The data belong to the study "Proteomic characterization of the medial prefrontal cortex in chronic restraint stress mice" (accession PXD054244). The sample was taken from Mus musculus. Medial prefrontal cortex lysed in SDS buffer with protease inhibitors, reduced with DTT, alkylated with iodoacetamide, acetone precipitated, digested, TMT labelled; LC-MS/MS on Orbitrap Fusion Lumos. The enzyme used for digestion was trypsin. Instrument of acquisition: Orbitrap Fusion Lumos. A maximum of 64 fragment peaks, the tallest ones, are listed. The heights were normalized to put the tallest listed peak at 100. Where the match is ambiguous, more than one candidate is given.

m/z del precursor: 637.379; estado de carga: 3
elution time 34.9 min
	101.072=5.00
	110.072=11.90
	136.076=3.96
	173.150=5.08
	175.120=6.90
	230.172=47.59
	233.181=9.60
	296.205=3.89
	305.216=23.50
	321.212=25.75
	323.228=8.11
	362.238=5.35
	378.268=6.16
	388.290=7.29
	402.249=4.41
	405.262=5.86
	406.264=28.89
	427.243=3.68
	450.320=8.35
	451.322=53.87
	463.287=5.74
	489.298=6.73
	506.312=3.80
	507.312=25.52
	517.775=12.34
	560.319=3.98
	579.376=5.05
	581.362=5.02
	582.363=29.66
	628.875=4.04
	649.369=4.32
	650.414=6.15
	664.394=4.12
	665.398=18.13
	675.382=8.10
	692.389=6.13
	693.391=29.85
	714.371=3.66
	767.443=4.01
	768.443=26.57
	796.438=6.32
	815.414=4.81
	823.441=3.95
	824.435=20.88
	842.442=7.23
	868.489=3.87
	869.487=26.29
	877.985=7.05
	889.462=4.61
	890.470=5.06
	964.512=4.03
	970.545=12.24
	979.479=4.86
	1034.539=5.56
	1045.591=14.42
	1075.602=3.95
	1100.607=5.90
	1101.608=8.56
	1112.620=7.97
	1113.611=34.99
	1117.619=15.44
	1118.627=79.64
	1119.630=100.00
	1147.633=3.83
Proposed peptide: (+304.21)-RQEMANILAQK(+304.21) - 0.90
Modifications: a TMTpro tag on the N-terminus and a TMTpro tag on K11
Explained intensity: 24%
Bond coverage: 5 of 10
Neutral mass: 1909.115 Da
Peak identities: 1119.63: a7; 451.32: y1; 305.22: whole tag; 517.78: b6^2; 650.41: y3; 1034.54: b6; 579.38: y2; 101.07: immonium Q; 1147.63: b7